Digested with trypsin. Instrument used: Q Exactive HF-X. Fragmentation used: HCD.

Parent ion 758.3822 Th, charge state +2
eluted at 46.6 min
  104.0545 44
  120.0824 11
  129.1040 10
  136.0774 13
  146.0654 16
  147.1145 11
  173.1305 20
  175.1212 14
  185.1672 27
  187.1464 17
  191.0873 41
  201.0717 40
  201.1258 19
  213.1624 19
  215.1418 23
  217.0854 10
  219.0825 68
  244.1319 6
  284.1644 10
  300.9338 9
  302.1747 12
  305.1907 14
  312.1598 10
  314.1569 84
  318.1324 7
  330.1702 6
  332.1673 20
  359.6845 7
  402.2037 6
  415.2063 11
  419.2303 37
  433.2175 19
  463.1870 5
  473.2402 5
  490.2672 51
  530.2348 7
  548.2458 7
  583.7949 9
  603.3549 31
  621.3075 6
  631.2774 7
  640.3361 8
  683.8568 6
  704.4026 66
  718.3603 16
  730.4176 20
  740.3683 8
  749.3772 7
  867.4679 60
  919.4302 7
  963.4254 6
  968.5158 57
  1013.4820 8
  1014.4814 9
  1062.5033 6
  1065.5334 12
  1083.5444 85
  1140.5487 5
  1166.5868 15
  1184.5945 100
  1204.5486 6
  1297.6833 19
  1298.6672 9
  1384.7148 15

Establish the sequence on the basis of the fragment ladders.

The neutral mass is 1514.750 Da for the 2+ precursor at m/z 758.3822.

We read the y series from the C-terminus, starting from water plus a proton (19.018):
y1 147.1145: +128.0967 = K
y(n) 419.2303: +272.1158 = residues left unassigned
y(n) 490.2672: +71.0369 = A
y(n) 603.3549: +113.0877 = L/I
y(n) 704.4026: +101.0477 = T
y(n) 867.4679: +163.0653 = Y
y(n) 968.5158: +101.0479 = T
y(n) 1083.5444: +115.0286 = D
y(n) 1184.5945: +101.0501 = T
y(n) 1297.6833: +113.0888 = L/I
y(n) 1384.7148: +87.0315 = S
The gap from the last y ion to the whole peptide (MH+) is 131.04, which corresponds to M

Stepping through the b ions from the N-terminus, beginning from a proton (1.007):
b2 219.0825: +218.0752 = a gap, perhaps A + M(+15.99), or M + S
b3 332.1673: +113.0848 = L/I
b4 433.2175: +101.0502 = T
b5 548.2458: +115.0283 = D

These singly charged ions give only part of the sequence: MSLTDTYTLA<272.1158>K. Any L could be I.

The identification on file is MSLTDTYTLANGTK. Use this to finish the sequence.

272.1158: NGT, 272.112 by calculation
Calculated mass 1514.729 Da; observed 1514.750 Da.

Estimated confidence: very high
Interpreted peaks:
y11	1184.5945
y10	1083.5444
b3-18	314.1569
b2	219.0825
y7	704.4026
y8	867.4679
y9	968.5158
y5	490.2672
M immonium	104.0545
a2	191.0873
b2-18	201.0717
y4	419.2303
y6	603.3549
int LT	215.1418
int SL-28	173.1305
b3	332.1673
y12	1297.6833
int SL	201.1258
b4	433.2175
int LT-28	187.1464
y11-18	1166.5868
y13	1384.7148
Y immonium	136.0774
int SLT	302.1747
y10-18	1065.5334
y1	147.1145
b4-18	415.2063
int LTD-18	312.1598
int TD	217.0854
int SLT-18	284.1644
y1-18	129.1040
y11-18^2	583.7949
y12-18^2	640.3361
b5-18	530.2348
precursor-18^2	749.3772
int TDT	318.1324
b5	548.2458
b6-18	631.2774
y13-18^2	683.8568
y4-17	402.2037
int LTD	330.1702
y5-17	473.2402